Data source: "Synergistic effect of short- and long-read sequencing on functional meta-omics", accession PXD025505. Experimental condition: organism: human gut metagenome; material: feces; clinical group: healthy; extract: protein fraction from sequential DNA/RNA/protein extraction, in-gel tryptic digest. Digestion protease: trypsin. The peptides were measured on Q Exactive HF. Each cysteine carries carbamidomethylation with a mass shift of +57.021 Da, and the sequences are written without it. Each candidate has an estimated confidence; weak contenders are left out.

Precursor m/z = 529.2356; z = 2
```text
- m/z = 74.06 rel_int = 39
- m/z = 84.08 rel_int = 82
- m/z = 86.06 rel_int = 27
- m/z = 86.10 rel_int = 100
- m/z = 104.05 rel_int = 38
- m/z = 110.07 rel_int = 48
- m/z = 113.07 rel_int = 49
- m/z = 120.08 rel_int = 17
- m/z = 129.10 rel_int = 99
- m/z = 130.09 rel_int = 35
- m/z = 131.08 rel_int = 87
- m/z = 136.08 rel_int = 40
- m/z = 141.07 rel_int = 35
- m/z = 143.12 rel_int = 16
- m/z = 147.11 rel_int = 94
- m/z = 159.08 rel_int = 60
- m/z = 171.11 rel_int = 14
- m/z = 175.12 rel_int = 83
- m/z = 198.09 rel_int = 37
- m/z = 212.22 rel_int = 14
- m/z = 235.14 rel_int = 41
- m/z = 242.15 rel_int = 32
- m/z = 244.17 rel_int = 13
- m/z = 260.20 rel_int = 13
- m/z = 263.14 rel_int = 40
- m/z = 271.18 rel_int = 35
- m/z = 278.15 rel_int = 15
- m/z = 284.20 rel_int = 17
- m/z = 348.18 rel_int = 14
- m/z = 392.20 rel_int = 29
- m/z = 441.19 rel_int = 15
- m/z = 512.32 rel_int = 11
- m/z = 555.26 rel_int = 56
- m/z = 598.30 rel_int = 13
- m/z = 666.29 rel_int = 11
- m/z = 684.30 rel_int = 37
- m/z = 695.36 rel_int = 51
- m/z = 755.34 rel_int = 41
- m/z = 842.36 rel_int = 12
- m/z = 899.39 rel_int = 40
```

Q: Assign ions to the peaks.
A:
m/z 147.11: y1
m/z 278.15: y2
m/z 392.20: y3
m/z 555.26: y4
m/z 684.30: y5
m/z 755.34: y6
m/z 842.36: y7
m/z 899.39: y8
m/z 159.08: b2
m/z 129.10: y1-H2O
m/z 130.09: y1-NH3
m/z 666.29: y5-H2O
m/z 441.19: y8-H2O^2+
m/z 141.07: b2-H2O
m/z 198.09: b3-H2O
m/z 131.08: a2
m/z 74.06: T immonium
m/z 84.08: K-NH3 immonium
m/z 104.05: M immonium
m/z 136.08: Y immonium

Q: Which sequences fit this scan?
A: GTGSAEYNMK
Posterior probability: 0.99

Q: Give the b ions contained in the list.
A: b2.

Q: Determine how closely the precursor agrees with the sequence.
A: With a calculated m/z of 529.2346, the error comes to +1.9 ppm.

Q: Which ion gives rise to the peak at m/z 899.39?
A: m/z 899.39 is y8: the last 8 residues (GSAEYNMK), charge 1+.